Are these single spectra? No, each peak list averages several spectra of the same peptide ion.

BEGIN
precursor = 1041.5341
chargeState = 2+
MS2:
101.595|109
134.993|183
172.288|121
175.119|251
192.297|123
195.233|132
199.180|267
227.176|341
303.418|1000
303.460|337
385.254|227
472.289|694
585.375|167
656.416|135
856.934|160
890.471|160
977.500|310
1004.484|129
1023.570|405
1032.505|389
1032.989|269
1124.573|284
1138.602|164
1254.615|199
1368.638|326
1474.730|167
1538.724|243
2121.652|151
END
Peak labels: 175.119 (y1) | 385.254 (y3) | 472.289 (y4) | 585.375 (y5) | 656.416 (y6) | 890.471 (y8) | 977.500 (y9) | 1124.573 (y10) | 1368.638 (y12) | 1538.724 (y14) | 227.176 (b2) | 1474.730 (y14-CH4SO) | 199.180 (a2) | 1032.505 (parent-H2O++) | 1032.989 (parent-H2O++ 13C)
Peptide: LLLGM[Oxidation]GLDEFSM[Oxidation]SAISIPR, 99%
Modified residues: oxidation on M5 and oxidation on M12
Formula: C91H152N22O29S2
Theoretical neutral mass: 2081.0537 Da
Matched intensity: 57%
Source protein: Phosphoenolpyruvate-protein phosphotransferase (ptsI, P08839)
Protein positions: 514-532
Protein's organism: Escherichia coli

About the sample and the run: Species: Escherichia coli. Ions fragmented via HCD.